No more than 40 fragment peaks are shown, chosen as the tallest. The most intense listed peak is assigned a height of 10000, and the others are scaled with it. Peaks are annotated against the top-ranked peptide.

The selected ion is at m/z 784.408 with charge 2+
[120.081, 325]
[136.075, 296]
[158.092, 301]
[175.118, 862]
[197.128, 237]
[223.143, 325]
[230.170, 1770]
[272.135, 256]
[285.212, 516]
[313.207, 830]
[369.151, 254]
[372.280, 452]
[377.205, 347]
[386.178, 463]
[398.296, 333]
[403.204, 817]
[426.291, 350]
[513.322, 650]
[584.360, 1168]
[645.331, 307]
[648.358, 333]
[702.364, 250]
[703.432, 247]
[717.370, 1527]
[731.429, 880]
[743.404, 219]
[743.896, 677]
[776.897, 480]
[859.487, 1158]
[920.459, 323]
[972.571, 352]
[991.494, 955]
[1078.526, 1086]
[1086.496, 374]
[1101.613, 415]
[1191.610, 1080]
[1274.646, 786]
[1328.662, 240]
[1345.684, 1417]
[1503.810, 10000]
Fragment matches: [(175.118, "y1"), (403.204, "y3"), (645.331, "y5"), (920.459, "y7"), (991.494, "y8"), (1078.526, "y9"), (1191.610, "y10"), (377.205, "b1"), (648.358, "b4"), (158.092, "y1-NH3"), (272.135, "y2-NH3"), (386.178, "y3-NH3"), (426.291, "b2-CH4SO"), (513.322, "b3-CH4SO"), (584.360, "b4-CH4SO"), (731.429, "b5-CH4SO"), (859.487, "b6-CH4SO"), (972.571, "b7-CH4SO"), (1101.613, "b8-CH4SO"), (120.081, "imm F"), (230.170, "tag ion")]
What it could be:
1) [TMT6plex]-M[Oxidation]LSAFQLENNR (prob. 0.99)
Mods: a TMT 6/10/11-plex tag on the N-terminus and oxidation on M1 | Theoretical neutral mass: 1566.8027 Da | Bonds covered: 7 of 10 | Observed mass: 1566.801 Da | Order not shown by the fragments: F5-Q6, L7-E8

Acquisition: Proteins were digested with trypsin. Data acquired on Orbitrap Fusion Lumos.